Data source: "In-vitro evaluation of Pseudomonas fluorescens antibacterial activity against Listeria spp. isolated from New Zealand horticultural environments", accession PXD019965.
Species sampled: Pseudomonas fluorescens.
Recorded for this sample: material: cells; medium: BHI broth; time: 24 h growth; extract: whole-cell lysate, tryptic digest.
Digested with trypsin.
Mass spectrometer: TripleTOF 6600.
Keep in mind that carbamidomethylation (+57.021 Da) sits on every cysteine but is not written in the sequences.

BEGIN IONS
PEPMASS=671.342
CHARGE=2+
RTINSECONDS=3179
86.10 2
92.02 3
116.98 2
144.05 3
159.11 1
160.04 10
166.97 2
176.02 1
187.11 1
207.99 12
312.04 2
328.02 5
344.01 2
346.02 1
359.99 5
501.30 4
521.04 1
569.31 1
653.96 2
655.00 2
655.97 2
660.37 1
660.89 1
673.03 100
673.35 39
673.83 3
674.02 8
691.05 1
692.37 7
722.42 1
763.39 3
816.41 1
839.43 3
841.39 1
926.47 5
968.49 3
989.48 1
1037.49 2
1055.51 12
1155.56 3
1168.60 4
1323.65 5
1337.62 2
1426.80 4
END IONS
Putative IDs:
1. SVTQYFDPEKK	moderate, 65%
2. TAISEFPEYKR picked at isotope +1	very weak, 10%
More than one sequence is compatible with the scan.
Explained peaks (best match):
ion	m/z
y4	501.30
y6 +FD	763.39
y7 +Y	926.47
y9 +TQ	1155.56
b2 +SV	187.11
y8-NH3	1037.49
a2	159.11